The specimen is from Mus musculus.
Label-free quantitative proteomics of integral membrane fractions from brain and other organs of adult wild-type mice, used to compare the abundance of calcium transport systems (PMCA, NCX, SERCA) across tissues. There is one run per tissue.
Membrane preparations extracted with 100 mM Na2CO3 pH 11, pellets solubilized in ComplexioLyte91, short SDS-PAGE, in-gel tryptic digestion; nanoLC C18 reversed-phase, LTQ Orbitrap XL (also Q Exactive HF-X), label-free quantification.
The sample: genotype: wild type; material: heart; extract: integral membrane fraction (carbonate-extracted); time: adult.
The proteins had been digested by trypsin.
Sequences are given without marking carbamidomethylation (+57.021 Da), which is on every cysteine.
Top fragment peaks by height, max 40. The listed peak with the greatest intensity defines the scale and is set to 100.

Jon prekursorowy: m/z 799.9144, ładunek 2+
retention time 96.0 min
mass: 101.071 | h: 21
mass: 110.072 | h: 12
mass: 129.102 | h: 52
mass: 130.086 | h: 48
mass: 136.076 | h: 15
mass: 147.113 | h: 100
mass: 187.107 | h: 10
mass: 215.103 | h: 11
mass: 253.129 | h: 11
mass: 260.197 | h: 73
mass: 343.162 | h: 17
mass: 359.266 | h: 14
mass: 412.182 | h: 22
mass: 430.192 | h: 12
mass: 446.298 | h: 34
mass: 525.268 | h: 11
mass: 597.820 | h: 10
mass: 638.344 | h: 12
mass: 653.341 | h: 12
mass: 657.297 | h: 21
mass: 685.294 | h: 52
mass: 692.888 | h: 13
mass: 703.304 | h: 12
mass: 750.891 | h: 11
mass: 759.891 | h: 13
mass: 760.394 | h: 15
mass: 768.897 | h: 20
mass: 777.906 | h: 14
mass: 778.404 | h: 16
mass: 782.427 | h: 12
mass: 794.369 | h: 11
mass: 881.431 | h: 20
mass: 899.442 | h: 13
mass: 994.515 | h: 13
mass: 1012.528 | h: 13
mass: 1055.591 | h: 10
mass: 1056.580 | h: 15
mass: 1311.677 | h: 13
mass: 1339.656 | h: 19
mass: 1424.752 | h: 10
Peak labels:
imm. Q: 101.07
y1-H2O: 129.10
y1-NH3: 130.09
y1: 147.11
a2: 187.11
b2: 215.10
y2: 260.20
b3: 343.16
y3: 359.27
b4-H2O: 412.18
b4: 430.19
y4: 446.30
b5-H2O: 525.27
Best candidate: VDQSILTGESVSVIK with an aluminium ion in place of three protons (+23.958 Da) (unlocalised)
Estimated confidence: high, 90%
Measured neutral mass: 1597.814 Da